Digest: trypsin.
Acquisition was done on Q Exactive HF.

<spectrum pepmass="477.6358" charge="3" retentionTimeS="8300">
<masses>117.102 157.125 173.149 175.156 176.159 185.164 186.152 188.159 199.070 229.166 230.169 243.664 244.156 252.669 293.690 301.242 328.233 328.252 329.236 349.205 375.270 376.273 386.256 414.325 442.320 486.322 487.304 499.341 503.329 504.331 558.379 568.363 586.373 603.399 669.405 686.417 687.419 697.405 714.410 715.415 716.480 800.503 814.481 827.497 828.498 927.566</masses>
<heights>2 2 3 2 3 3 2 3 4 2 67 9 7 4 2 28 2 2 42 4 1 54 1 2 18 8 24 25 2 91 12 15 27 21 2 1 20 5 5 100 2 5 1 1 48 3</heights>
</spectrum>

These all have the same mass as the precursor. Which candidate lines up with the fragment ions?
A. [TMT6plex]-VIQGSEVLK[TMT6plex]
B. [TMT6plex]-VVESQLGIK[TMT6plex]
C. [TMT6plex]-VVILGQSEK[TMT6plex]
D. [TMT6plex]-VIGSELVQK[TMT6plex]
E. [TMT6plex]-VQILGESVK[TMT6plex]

D, which is [TMT6plex]-VIGSELVQK[TMT6plex].

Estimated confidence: almost certain, 99%
Matched peaks: b5 (715.415), y2 (504.331), intact tag (230.169), y1 (376.273), b6 (828.498), b1 (329.236), a1 (301.242), b4 (586.373), b3 (499.341), y2-NH3 (487.304), y3 (603.399), a5 (687.419), b2 (442.320), b4-H2O (568.363), a4 (558.379), y2-H2O (486.322), y2-NH3^2+ (244.156), b5-H2O (697.405), a6 (800.503), y2^2+ (252.669), b7 (927.566), a2 (414.325), y3-NH3^2+ (293.690), y4 (716.480)